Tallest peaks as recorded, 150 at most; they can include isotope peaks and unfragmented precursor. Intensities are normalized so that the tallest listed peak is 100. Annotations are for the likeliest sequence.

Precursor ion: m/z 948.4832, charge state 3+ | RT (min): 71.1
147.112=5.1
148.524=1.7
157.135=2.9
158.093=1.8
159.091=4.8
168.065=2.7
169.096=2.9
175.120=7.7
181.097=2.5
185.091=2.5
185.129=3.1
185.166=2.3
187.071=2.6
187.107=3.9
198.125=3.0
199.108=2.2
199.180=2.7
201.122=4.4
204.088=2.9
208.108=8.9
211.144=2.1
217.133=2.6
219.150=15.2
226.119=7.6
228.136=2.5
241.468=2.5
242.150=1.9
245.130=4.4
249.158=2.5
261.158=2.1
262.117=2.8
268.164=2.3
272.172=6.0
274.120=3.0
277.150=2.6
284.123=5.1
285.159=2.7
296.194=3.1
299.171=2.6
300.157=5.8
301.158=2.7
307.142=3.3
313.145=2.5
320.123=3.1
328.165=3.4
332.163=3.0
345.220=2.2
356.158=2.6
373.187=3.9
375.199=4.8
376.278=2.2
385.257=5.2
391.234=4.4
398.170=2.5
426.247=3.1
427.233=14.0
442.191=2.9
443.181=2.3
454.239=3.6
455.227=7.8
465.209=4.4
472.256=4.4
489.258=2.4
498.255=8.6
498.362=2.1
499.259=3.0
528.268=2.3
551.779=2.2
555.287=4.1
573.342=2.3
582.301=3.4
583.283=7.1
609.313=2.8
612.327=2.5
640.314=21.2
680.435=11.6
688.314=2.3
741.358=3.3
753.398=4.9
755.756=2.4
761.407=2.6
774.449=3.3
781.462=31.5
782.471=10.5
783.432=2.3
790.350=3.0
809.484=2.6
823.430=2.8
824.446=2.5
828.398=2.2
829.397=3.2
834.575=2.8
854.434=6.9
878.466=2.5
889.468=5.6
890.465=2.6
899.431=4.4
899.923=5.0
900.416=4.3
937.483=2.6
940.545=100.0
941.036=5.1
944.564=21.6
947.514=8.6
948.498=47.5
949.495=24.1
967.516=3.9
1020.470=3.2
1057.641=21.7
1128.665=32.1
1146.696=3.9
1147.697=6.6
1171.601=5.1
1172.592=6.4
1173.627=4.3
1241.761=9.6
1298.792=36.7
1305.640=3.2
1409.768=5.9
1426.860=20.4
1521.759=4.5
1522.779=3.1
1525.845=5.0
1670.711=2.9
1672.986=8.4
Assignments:
147.112  y1
307.142  y2
465.209  y4
741.358  y6
854.434  y7
967.516  y8
761.407  y13²⁺
187.107  b2
498.255  b5
169.096  b2-H2O
268.164  b3-H2O
1305.640  b14-NH3
499.259  b5 isotope
Sequence: VSVPDANGPSVGEIPQSELILYLSAC(+57.02)K
How sure: 0.90
Monoisotopic mass: 2842.4423 Da; Precursor error: -5.1 ppm; Intensity explained: 6%; Bonds covered: 9 of 26; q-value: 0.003; Protein: Protein DOP1B (DOP1B, Q9Y3R5); Protein positions: 2128-2154; Taxon: Homo sapiens; Neutral mass: 2842.428 Da

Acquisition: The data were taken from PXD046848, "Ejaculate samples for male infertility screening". Species of origin: Homo sapiens. Sample details: material: seminal plasma; clinical group: healthy normozoospermic fertile. Proteolysis: trypsin. Instrument for these spectra: Q Exactive HF.